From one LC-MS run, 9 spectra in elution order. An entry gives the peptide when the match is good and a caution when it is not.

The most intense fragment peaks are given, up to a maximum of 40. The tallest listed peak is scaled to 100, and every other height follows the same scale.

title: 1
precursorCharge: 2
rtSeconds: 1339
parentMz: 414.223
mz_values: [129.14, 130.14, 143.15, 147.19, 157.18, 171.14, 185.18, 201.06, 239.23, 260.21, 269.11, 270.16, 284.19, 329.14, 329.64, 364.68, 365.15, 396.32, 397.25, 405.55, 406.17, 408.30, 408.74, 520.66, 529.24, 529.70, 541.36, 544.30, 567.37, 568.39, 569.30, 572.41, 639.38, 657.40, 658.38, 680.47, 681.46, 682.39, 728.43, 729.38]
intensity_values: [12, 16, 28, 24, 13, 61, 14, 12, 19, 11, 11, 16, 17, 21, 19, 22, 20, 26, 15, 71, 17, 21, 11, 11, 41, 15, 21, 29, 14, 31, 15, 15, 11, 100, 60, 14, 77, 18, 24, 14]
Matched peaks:
mz,ion
657.40,y5
681.46,b6
405.55,parent-H2O^2+
171.14,b2
544.30,y4 or b5
143.15,a2
147.19,y1
728.43,y6
682.39,b6 iso1
284.19,y2 or b3
130.14,y1-NH3
729.38,y6 iso1
129.14,y1-H2O
639.38,y5-H2O
Proposed sequence: VALEMHK
Conf.: 0.99
Competing matches: none found
Theoretical neutral mass: 826.4371 Da | Bond coverage: 3 of 6 | Source protein: 3-isopropylmalate dehydrogenase (AB1Y20_018906, A0AB34JRQ3)

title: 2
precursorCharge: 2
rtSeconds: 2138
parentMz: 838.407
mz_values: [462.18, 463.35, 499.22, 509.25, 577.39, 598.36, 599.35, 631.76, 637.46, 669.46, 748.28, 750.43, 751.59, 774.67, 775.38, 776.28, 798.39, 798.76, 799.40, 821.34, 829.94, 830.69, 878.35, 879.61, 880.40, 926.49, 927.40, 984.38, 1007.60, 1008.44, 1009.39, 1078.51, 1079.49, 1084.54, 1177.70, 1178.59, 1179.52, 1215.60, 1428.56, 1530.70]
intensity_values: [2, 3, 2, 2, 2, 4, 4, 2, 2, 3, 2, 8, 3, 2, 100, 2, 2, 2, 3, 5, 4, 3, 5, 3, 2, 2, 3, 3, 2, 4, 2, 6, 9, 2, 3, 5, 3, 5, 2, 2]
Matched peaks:
mz,ion
750.43,y8
1078.51,y11
878.35,y9
598.36,b6
669.46,b7
1177.70,y12
751.59,y8 iso1
462.18,y4
798.39,b8
499.22,b5
926.49,b9
1007.60,y10
Proposed sequence: AAEQVVAEQGGSSSVEK
Conf.: 0.90
Competing matches: none found
Theoretical neutral mass: 1674.8061 Da | Bond coverage: 6 of 16 | Source protein: Uncharacterized protein (AB1Y20_008639, A0AB34ITZ1)

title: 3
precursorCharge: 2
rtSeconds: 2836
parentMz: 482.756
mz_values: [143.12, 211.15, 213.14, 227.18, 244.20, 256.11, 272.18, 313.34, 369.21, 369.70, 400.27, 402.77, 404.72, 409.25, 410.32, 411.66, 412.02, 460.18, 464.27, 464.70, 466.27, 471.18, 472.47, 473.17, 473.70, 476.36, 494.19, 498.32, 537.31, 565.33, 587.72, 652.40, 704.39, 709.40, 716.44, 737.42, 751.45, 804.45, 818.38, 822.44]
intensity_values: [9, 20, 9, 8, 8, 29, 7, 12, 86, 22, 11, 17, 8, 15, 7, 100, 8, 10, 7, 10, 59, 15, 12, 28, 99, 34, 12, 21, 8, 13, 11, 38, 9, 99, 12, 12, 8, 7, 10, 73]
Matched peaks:
mz,ion
411.66,y8^2+
709.40,y7
473.70,parent-H2O^2+
822.44,y8
652.40,y6
256.11,b3
402.77,y8-H2O^2+
471.18,b6
565.33,y5
494.19,y4
313.34,b4
400.27,b5
818.38,b9
143.12,b2
804.45,y8-H2O
Proposed sequence: AALGSAFAEK
Conf.: 0.99
Competing matches: none found
Theoretical neutral mass: 963.5025 Da | Bond coverage: 6 of 9 | Source protein: Phosphotransferase (AB1Y20_009144, A0AB34JZI5)

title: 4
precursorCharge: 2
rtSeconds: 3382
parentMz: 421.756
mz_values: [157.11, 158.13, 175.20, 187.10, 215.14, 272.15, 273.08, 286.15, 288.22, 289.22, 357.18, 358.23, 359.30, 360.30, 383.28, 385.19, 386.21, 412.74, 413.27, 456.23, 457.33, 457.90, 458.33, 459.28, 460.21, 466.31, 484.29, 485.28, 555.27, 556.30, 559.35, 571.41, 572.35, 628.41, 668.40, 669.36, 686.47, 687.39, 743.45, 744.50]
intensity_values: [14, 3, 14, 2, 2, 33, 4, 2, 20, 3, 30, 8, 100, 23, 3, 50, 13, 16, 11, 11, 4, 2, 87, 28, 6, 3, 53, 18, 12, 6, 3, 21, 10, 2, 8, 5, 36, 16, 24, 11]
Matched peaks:
mz,ion
359.30,y3
458.33,y4
484.29,b5
385.19,b4
686.47,y6
272.15,b3
459.28,y4 iso1
743.45,y7
360.30,y3 iso1
571.41,y5
288.22,y2
485.28,b5 iso1
412.74,parent-H2O^2+
687.39,y6 iso1
157.11,b2
175.20,y1
386.21,b4 iso1
555.27,b6
744.50,y7 iso1
572.35,y5 iso1
668.40,b7
556.30,b6 iso1
466.31,b5-H2O
286.15,y5^2+
Proposed sequence: VGDLVAIR
Conf.: 0.99
Competing matches: none found
Theoretical neutral mass: 841.5022 Da | Bond coverage: 7 of 7 | Source protein: peptidylprolyl isomerase (AB1Y20_003195, A0AB34JCY8)

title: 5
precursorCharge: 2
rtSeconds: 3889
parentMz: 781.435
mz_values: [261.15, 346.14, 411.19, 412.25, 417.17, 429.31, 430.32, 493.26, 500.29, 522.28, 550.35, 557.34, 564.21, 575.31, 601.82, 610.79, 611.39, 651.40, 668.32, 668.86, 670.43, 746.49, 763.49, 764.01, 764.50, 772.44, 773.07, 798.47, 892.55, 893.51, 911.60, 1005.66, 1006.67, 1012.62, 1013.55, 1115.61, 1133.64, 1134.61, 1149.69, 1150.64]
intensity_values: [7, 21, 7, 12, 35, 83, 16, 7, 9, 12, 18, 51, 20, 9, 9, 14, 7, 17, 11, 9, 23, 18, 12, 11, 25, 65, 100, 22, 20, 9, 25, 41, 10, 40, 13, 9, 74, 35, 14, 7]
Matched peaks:
mz,ion
429.31,y4
1133.64,b11
772.44,parent-H2O^2+
557.34,y6
1005.66,b9
1012.62,y10
1134.61,b11 iso1
911.60,y9
764.50,b7
670.43,y7
798.47,y8
892.55,b8
746.49,b7-H2O
550.35,b5
651.40,b6
430.32,y4 iso1
610.79,y12^2+
1149.69,y11
1013.55,y10 iso1
522.28,a5
412.25,y4-NH3
668.32,y13^2+
1006.67,b9 iso1
893.51,b8 iso1
575.31,y11^2+
500.29,y5
1115.61,b11-H2O
411.19,y4-H2O
261.15,y2
1150.64,y11 iso1
Proposed sequence: LLDAHTIQIGAPANK
Conf.: 0.99
Competing matches: none found
Theoretical neutral mass: 1560.8624 Da | Bond coverage: 11 of 14 | Source protein: Glutathione-disulfide reductase (AB1Y20_006592, A0AB34J089)

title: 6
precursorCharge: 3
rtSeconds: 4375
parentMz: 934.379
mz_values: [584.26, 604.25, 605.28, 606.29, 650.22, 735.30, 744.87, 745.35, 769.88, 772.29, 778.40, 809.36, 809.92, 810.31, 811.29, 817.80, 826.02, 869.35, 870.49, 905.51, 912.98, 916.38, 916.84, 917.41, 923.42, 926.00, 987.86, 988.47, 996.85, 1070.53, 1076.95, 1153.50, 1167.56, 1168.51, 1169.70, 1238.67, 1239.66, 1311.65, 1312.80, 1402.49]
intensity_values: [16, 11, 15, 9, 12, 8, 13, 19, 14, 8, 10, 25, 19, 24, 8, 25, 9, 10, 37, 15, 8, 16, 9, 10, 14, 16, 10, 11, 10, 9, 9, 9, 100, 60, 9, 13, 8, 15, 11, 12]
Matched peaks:
mz,ion
1167.56,y10
1168.51,y10 iso1
817.80,b15^2+
745.35,b7
584.26,y10^2+
905.51,y16^2+
923.42,y8
1238.67,y11
650.22,y6
996.85,b18^2+
1070.53,y9
1239.66,y11 iso1
Proposed sequence: GHSSYVNSC(cam)C(cam)PANEAPFLC(cam)TGSDDR
Conf.: 0.90
Competing matches: none found
Theoretical neutral mass: 2800.1276 Da | Bond coverage: 8 of 24 | Source protein: Uncharacterized protein (AB1Y20_012705, A0AB34IJG7)

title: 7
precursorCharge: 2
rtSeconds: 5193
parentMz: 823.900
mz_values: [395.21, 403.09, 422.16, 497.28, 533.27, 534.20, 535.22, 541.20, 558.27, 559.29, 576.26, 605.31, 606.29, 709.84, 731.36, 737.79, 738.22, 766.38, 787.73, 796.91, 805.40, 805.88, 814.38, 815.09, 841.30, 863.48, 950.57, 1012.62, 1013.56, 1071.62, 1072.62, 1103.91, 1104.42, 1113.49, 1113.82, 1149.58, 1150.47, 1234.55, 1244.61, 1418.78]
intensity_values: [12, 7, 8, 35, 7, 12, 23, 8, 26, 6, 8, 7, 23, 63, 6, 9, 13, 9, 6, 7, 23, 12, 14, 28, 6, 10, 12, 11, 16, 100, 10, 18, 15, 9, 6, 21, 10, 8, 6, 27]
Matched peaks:
mz,ion
1071.62,y9
709.84,y12^2+
815.09,parent-H2O^2+
1418.78,y12
558.27,b5-H2O
395.21,b4-H2O
1072.62,y9 iso1
576.26,b5
1234.55,y10
1244.61,a11
Proposed sequence: NNPSYPVELEESLR
Conf.: 0.60
Competing matches: none found

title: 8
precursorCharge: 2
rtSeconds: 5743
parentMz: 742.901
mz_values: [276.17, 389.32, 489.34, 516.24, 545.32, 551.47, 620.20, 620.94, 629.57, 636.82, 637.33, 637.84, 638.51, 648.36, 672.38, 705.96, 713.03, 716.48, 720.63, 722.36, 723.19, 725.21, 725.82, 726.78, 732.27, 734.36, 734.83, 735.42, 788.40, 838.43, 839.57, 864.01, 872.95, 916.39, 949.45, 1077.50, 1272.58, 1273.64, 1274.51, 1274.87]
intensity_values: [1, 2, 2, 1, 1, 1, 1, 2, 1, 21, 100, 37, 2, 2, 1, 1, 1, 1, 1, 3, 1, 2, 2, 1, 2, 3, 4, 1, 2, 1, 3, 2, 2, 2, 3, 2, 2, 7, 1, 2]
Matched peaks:
mz,ion
637.33,y10^2+
1272.58,y10
Proposed sequence: LVPVQC(cam)WNVLTR
Conf.: 0.90
Competing matches: none found
Theoretical neutral mass: 1483.7970 Da | Bond coverage: 1 of 11 | Source protein: Uncharacterized protein (AB1Y20_010594, A0AB34IRV4)

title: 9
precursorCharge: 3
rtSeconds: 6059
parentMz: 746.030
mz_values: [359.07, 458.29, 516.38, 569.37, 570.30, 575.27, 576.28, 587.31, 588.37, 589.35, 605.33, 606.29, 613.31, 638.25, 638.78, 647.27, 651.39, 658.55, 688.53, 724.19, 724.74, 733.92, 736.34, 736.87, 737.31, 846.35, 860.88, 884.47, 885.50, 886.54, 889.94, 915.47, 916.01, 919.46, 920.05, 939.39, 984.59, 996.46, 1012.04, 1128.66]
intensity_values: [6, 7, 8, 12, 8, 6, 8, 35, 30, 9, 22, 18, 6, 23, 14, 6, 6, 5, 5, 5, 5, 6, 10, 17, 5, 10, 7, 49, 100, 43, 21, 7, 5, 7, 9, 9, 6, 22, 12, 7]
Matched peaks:
mz,ion
587.31,y7
996.46,y20^2+
569.37,y7-H2O or b11-H2O^2+
846.35,y17^2+
939.39,y19^2+ or b9-H2O
516.38,y6
860.88,b16^2+
458.29,b4
359.07,b3
658.55,y8
916.01,b18-H2O^2+
Proposed sequence: MLNVSGAFHTPYMEAAGAALGK
Conf.: 0.90
Competing matches: none found
Theoretical neutral mass: 2235.0816 Da | Bond coverage: 7 of 21 | Source protein: Malonyl-CoA:ACP transacylase (MAT) domain-containing protein (AB1Y20_014142, A0AB34IFB6)

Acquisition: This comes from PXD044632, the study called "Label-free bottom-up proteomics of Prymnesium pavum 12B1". The specimen is from Prymnesium parvum. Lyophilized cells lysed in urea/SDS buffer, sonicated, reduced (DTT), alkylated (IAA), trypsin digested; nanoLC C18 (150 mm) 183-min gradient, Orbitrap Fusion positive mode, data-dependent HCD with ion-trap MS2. Recorded for this sample: strain: 12B1; material: lyophilized cell pellet; extract: tryptic peptides (urea/SDS lysate). The enzyme used for digestion was trypsin. Instrument and fragmentation method: Orbitrap Fusion, CID. MS2 resolution: low (0.5 m/z tolerance).